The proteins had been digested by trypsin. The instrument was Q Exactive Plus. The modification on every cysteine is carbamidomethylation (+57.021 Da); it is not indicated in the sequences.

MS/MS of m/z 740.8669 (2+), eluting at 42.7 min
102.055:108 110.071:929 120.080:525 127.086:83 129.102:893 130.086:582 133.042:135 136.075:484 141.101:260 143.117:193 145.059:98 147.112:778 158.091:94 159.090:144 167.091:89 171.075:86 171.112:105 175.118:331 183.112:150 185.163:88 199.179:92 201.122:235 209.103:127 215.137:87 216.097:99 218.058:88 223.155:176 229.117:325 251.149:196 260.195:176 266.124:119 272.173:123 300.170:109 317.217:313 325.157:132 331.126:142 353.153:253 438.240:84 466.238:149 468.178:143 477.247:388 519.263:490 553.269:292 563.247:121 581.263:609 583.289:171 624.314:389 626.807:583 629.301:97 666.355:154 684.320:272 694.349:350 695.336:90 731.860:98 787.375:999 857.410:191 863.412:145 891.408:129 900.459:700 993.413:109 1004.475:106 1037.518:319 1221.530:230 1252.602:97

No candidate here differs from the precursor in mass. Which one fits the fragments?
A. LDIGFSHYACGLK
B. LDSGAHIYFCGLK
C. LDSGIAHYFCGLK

Final answer: B, LDSGAHIYFCGLK. The b and y ion matches total 10 for A, 19 for B and 15 for C.

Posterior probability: 0.99
What each peak is:
- 110.071: Imm-H
- 120.080: Imm-F
- 129.102: y_1-18
- 130.086: y_1-17
- 133.042: Imm-C(cam)
- 136.075: Imm-Y
- 143.117: GL-28 internal
- 145.059: SG internal
- 147.112: y_1
- 171.112: GL internal
- 201.122: a_2
- 209.103: AH internal
- 216.097: SGA internal
- 218.058: CG internal
- 223.155: HI-28 internal
- 229.117: b_2
- 251.149: HI internal
- 260.195: y_2
- 266.124: GAH internal
- 317.217: y_3
- 353.153: SGAH internal
- 477.247: y_4
- 519.263: y_8^2
- 553.269: a_6
- 581.263: b_6
- 583.289: y_10^2
- 624.314: y_5
- 626.807: y_11^2
- 666.355: a_7
- 684.320: y_12^2
- 694.349: b_7
- 731.860: precursor-18^2
- 787.375: y_6
- 857.410: b_8
- 900.459: y_7
- 1004.475: b_9
- 1037.518: y_8
- 1221.530: b_11
- 1252.602: y_11